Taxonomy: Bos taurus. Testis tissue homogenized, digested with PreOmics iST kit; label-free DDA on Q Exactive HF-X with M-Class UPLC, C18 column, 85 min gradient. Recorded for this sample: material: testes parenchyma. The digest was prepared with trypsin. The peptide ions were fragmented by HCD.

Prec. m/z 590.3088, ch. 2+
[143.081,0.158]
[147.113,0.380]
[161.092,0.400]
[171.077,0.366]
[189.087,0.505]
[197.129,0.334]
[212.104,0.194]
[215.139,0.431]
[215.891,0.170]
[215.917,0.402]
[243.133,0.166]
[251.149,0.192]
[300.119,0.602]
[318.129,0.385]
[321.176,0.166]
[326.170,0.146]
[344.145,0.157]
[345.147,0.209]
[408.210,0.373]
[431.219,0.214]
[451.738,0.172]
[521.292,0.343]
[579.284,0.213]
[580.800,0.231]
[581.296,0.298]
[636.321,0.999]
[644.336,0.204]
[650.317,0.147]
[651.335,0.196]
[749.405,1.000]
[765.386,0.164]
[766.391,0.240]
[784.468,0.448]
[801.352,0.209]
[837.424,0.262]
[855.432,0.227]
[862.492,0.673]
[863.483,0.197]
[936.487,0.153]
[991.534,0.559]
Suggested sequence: TSELIDISSSK
Match confidence: secure, 99%
Calculated mass: 1178.6030 Da; Mass error: -0.0 ppm; Bonds covered: 8 of 10; Taxon: Bos taurus; Order taken from the database: T1-S2
Interpreted peaks: 147.113 y1, 321.176 y3, 408.210 y4, 521.292 y5, 636.321 y6, 749.405 y7, 862.492 y8, 991.534 y9, 189.087 b2, 318.129 b3, 431.219 b4, 171.077 b2-18, 300.119 b3-18, 161.092 a2, 581.296 parent-18^2, 215.139 int EL-28, 243.133 int EL